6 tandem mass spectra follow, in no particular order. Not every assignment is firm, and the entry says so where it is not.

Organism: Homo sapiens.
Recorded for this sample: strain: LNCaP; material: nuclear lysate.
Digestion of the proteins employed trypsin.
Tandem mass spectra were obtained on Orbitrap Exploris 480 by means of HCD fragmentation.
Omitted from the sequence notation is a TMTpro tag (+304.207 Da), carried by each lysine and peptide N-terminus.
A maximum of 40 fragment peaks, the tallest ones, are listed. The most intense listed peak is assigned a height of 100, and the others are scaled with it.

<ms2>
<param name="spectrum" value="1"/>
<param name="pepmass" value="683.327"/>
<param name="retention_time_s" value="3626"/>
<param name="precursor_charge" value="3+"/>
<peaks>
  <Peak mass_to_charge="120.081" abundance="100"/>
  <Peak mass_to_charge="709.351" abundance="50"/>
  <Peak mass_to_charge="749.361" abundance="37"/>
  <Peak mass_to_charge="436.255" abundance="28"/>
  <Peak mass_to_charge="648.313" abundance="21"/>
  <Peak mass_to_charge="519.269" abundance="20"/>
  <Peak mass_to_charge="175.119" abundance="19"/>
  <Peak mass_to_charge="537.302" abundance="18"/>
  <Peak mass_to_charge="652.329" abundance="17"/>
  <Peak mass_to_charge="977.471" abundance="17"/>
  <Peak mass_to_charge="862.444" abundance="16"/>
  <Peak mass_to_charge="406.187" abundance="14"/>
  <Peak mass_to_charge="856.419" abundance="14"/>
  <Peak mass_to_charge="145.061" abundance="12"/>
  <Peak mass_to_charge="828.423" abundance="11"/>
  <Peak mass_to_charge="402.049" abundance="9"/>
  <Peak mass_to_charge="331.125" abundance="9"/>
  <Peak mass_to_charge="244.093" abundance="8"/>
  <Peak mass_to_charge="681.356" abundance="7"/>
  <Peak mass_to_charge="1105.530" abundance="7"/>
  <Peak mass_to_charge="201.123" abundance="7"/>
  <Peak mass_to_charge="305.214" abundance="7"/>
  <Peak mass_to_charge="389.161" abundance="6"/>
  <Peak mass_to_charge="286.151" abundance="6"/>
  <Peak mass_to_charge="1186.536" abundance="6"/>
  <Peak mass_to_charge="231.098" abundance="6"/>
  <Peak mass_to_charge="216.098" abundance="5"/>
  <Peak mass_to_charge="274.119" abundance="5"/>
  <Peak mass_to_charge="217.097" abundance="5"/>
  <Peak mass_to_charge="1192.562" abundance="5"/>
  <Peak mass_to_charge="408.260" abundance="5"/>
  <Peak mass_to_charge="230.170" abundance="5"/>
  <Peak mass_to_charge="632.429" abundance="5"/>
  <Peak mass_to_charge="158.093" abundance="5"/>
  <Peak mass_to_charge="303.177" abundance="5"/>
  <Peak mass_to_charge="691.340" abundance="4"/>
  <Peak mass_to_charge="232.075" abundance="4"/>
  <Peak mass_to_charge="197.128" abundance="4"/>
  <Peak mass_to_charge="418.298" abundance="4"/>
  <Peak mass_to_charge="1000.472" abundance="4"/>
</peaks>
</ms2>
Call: MTN(+0.98)GFSGADLTEICQR
Confidence in the match: 0.99
Peak labels: imm(F) = 120.081, internal-SG = 145.061, y1-NH3 = 158.093, y1 = 175.119, internal-SGA = 216.098, internal-TE = 231.098, internal-CQ = 232.075, internal-GAD = 244.093, y2-NH3 = 286.151, y2 = 303.177, intact tag = 305.214, internal-SGAD = 331.125, y3-NH3 = 389.161, y3 = 406.187, a1 = 408.260, b1 = 436.255, y4 = 519.269, b2 = 537.302, y5 = 648.313, b3 = 652.329, a4 = 681.356, b4-H2O = 691.340, b4 = 709.351, y6 = 749.361, a5 = 828.423, b5 = 856.419, y7 = 862.444, y8 = 977.471, b7 = 1000.472, y10 = 1105.530, b9 = 1186.536, y11 = 1192.562

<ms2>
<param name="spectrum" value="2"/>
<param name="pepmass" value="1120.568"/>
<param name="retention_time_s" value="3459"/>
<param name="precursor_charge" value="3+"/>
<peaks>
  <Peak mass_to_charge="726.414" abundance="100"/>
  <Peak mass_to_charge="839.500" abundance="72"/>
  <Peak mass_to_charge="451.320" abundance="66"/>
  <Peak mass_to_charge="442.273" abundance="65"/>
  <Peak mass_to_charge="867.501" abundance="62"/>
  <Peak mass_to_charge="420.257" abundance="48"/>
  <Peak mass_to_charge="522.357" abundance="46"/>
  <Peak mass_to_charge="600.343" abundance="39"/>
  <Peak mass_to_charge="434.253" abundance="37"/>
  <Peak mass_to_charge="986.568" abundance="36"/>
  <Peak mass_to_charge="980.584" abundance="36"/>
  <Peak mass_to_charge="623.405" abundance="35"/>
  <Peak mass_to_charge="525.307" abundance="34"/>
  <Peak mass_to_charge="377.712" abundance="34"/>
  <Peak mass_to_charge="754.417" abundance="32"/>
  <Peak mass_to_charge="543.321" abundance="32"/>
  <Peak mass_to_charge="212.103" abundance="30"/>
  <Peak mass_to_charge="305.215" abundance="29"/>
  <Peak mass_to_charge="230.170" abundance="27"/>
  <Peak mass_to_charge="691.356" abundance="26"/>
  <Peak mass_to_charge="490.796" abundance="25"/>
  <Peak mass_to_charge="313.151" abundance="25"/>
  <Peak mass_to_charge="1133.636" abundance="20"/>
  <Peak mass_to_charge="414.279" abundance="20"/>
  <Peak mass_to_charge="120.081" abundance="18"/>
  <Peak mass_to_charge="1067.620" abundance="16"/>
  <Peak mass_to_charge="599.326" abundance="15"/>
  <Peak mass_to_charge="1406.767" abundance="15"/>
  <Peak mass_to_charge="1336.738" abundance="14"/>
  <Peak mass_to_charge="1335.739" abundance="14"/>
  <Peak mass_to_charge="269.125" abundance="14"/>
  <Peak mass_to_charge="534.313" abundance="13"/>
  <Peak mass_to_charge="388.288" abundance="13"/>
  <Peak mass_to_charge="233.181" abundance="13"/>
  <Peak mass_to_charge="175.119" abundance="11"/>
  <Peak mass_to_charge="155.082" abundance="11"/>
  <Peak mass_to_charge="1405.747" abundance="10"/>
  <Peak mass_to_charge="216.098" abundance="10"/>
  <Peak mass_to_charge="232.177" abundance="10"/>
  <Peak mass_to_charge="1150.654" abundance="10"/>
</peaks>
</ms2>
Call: HTGPGILSM(+15.99)ANAGPNTN(+0.98)GSQFFICTAK
Confidence in the match: 0.60
Other contenders: HTGPGILSM(+15.99)ANAGPN(+0.98)TNGSQFFICTAK 0.10; HTGPGILSM(+15.99)AN(+0.98)AGPNTNGSQFFICTAK 0.10
Peak labels (first sequence): imm(F) = 120.081, internal-GP = 155.082, internal-PN = 212.103, internal-NT = 216.098, internal-GPN = 269.125, intact tag = 305.215, internal-PNT = 313.151, b5++ = 377.712, a1 = 414.279, y5++ = 420.257, b6++ = 434.253, b1 = 442.273, y1 = 451.320, b7++ = 490.796, y2 = 522.357, b2-H2O = 525.307, b8++ = 534.313, b2 = 543.321, b3 = 600.343, y3 = 623.405, y4 = 726.414, b5 = 754.417, y5 = 839.500, b6 = 867.501, b7 = 980.584, y6 = 986.568, b8 = 1067.620, y7 = 1133.636, b9-CH4SO = 1150.654, b11-CH4SO = 1335.739, b11-CH4SO M+1 = 1336.738, y10 = 1405.747, b12-CH4SO = 1406.767

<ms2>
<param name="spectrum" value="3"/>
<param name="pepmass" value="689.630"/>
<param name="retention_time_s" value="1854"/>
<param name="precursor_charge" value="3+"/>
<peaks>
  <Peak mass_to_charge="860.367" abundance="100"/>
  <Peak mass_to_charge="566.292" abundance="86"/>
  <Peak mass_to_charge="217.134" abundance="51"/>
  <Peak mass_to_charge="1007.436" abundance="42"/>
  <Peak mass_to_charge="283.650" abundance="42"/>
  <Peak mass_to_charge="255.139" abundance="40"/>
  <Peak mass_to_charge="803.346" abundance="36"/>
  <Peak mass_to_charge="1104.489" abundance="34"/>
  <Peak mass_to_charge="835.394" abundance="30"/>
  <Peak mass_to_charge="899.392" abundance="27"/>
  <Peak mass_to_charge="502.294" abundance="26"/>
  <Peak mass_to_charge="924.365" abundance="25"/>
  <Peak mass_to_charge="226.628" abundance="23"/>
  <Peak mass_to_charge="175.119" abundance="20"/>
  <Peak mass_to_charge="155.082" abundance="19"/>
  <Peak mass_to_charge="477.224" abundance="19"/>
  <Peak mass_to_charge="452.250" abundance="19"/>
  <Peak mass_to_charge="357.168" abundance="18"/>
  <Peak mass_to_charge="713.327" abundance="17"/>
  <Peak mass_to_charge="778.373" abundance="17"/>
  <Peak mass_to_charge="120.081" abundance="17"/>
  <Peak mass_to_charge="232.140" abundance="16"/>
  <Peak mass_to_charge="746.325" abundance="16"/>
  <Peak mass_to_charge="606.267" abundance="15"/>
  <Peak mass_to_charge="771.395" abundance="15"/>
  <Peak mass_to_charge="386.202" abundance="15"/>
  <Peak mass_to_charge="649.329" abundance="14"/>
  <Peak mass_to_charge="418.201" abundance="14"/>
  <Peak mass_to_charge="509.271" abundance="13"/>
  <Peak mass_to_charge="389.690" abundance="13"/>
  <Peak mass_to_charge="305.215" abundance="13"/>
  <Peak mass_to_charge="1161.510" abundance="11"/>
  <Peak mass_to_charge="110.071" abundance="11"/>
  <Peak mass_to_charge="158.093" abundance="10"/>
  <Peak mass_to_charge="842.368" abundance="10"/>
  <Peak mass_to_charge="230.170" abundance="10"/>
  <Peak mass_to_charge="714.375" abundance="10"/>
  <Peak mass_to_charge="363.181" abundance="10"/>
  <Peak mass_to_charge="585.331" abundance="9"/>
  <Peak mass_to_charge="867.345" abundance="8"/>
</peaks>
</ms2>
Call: MGGM(+31.99)EGPFGGGM(+15.99)ENMGR
Confidence in the match: 0.60
Other contenders: M(+31.99)GGMEGPFGGGM(+15.99)ENMGR 0.30
The doubt is over which residue is modified.
Peak labels (first sequence): imm(F) = 120.081, y1-NH3 = 158.093, y1 = 175.119, y2 = 232.140, intact tag = 305.215, y3 = 363.181, y4 = 477.224, y5 = 606.267, b4 = 713.327, y7-CH4SO = 746.325, y8-CH4SO = 803.346, b5 = 842.368, y9-CH4SO = 860.367, y8 = 867.345, b6 = 899.392, y9 = 924.365, y10-CH4SO = 1007.436, y11-CH4SO = 1104.489, y12-CH4SO = 1161.510

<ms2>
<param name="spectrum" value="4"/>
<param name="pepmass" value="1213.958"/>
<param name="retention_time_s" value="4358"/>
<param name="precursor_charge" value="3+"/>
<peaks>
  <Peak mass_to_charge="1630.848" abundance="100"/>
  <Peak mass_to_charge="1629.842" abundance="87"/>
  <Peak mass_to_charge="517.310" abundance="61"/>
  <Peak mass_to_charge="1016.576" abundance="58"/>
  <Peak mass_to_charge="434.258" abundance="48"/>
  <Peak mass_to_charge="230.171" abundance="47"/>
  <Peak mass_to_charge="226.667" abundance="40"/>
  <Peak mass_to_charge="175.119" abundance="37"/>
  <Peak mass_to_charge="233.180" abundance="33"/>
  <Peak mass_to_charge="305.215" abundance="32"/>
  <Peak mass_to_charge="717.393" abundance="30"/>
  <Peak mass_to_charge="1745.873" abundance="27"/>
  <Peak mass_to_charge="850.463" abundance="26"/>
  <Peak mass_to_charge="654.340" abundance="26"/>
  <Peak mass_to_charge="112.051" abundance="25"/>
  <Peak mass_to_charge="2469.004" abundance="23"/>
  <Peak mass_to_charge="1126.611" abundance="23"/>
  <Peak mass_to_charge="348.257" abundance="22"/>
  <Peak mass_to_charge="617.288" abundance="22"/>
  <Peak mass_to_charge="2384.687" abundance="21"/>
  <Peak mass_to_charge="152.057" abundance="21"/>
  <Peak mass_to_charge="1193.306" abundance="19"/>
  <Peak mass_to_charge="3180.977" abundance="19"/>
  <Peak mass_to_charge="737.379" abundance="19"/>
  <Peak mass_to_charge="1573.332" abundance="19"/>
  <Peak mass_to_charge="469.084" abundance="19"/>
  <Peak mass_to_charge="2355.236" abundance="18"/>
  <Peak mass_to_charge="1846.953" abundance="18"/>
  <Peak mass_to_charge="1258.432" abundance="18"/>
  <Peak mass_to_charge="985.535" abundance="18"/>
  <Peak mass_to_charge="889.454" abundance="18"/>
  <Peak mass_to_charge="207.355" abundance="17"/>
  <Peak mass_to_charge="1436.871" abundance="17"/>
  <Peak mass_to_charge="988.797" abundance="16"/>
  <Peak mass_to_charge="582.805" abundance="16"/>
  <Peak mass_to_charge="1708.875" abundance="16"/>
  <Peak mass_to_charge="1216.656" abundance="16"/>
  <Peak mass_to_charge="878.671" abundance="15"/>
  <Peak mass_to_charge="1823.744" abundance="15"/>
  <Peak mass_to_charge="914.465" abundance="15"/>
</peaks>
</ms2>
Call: EYGM(+15.99)IYLGKDTN(+0.98)GENIAESLVAEGLATR
Confidence in the match: 0.85
Peak labels: y1 = 175.119, intact tag = 305.215, b1 = 434.258, y5 = 517.310, b3 = 654.340, y7 = 717.393, b4-CH4SO = 737.379, b5-CH4SO = 850.463, b5 = 914.465, y10 = 1016.576, b7-CH4SO = 1126.611, y12 = 1216.656, y16 = 1629.842, y16 M+1 = 1630.848

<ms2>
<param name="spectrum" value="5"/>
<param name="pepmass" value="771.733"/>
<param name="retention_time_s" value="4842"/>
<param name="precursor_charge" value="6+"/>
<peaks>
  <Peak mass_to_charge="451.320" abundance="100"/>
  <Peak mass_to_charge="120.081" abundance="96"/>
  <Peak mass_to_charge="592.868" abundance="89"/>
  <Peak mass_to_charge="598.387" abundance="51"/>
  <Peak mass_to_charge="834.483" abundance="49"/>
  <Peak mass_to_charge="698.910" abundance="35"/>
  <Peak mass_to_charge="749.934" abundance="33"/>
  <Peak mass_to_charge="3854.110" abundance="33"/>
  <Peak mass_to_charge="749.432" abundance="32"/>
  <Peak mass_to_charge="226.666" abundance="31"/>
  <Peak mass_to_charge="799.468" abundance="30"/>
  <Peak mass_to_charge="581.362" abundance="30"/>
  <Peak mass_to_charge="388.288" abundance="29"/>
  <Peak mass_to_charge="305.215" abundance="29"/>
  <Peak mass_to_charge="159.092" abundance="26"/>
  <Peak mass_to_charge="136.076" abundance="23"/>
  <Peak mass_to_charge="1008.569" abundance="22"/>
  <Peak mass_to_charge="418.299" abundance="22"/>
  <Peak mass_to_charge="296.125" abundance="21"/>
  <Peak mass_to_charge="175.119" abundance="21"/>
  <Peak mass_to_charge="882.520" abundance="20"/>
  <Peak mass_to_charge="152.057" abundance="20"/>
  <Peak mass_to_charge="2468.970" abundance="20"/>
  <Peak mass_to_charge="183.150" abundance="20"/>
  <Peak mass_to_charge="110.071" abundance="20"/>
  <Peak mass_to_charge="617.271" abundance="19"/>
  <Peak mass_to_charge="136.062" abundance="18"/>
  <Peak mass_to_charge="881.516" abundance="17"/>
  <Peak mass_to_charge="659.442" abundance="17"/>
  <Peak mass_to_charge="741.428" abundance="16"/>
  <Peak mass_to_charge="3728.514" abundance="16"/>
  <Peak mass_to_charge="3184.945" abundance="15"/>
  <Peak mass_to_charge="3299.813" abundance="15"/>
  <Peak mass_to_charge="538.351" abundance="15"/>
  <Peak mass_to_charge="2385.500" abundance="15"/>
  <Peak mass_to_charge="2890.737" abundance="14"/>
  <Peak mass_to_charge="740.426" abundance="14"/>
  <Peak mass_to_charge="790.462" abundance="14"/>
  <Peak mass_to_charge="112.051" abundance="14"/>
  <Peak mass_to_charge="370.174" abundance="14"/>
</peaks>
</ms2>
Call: KIGYNPDTVAFVPISGWN(+0.98)GDNM(+15.99)LEPSANMPWFK
Confidence in the match: 0.25
Other contenders: KIGYNPDTVAFVPISGWNGDNMLEPSANM(+15.99)PWFK via the M+1 peak 0.15; KIGYNPDTVAFVPISGWNGDNM(+15.99)LEPSANMPWFK via the M+1 peak 0.10; KIGYNPDTVAFVPISGWNGDN(+0.98)M(+15.99)LEPSANMPWFK 0.05
Peak labels (first sequence): imm(F) = 120.081, imm(Y) = 136.076, imm(W) = 159.092, intact tag = 305.215, internal-PSAN = 370.174, y1 = 451.320, y2-NH3 = 581.362, b5++ = 592.868, y2 = 598.387, b7++ = 698.910, b8-H2O++ = 740.426, b8++ = 749.432, b8++ M+1 = 749.934, b9-NH3++ = 790.462, b10++ = 834.483, y4 = 881.516

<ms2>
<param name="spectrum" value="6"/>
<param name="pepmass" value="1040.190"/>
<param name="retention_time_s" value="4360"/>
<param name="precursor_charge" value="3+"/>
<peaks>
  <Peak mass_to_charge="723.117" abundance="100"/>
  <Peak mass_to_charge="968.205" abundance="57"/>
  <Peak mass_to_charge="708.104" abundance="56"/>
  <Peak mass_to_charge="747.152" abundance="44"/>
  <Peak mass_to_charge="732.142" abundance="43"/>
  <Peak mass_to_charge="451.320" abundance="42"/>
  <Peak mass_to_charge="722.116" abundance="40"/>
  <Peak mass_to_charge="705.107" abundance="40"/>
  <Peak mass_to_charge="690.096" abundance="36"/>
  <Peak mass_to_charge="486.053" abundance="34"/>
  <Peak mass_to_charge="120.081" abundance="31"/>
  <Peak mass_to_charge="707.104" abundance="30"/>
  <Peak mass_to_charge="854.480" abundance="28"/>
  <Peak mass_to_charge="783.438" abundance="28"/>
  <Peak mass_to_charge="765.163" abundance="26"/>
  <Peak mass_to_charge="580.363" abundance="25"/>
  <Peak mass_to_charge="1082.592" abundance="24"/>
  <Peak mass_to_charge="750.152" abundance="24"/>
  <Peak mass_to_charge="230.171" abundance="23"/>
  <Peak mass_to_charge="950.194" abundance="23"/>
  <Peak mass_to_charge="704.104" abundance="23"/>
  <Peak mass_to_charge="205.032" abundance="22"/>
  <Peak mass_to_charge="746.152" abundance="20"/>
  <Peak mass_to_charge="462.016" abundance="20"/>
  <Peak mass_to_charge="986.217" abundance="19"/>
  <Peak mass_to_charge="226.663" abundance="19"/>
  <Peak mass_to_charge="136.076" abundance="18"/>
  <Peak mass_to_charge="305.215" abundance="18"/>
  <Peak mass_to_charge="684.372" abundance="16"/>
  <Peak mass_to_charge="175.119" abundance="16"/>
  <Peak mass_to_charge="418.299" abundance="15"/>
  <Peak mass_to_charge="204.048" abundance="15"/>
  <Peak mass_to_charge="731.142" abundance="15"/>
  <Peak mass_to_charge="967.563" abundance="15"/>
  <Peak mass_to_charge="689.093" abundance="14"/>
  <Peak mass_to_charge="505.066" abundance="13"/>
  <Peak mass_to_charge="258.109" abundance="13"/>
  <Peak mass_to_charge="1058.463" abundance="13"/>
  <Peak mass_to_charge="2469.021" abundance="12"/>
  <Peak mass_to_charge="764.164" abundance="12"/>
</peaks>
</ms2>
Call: LCYVALDFEQEM(+15.99)ATAASSSSLEK via the M+1 peak
Confidence in the match: 0.85
Peak labels: imm(F) = 120.081, imm(Y) = 136.076, intact tag = 305.215, b1 = 418.299, y1 = 451.320, y2 = 580.363, b3 = 684.372, b4 = 783.438, b5 = 854.480, b6 = 967.563, b7 = 1082.592